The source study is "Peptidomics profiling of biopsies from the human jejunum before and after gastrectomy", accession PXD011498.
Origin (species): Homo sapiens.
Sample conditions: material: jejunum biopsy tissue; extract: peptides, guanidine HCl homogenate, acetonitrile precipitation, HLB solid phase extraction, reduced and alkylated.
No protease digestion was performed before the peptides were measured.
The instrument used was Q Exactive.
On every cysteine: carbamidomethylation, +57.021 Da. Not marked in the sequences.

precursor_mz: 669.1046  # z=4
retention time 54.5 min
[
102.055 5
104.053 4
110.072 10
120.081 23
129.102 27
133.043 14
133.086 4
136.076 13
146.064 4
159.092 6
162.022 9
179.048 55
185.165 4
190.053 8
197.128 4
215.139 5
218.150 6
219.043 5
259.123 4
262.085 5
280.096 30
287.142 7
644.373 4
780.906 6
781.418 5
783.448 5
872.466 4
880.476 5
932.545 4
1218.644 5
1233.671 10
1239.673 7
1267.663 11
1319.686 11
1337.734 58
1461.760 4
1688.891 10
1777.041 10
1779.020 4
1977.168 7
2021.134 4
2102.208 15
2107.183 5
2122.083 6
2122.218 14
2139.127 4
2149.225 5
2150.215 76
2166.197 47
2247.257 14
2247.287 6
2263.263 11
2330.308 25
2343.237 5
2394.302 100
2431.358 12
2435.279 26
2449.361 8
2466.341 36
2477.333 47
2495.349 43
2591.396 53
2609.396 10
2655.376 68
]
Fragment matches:
- y1, 179.048
- y2, 280.096
- b2, 287.142
- b18, 2150.215
- b19, 2247.257
- b20, 2394.302
- b21, 2495.349
- y2-H2O, 262.085
- b20-CH4SO, 2330.308
- b21-CH4SO, 2431.358
- b21-H2O, 2477.333
- b21-NH3(2+), 1239.673
- a1, 146.064
- a18, 2122.218
- imm. M, 104.053
- imm. H, 110.072
- imm. C(cam), 133.043
- imm. Y, 136.076
Match: [+42.0106]-MLSPKDILRKDLKLVHGYPM[+15.9949]TC
Confidence in the match: 0.45
Other possibilities: [+42.0106]-M[+15.9949]LSPKDILRKDLKLVHGYPMTC (confidence 0.10); other (confidence 0.45)
The site of the modification is ambiguous.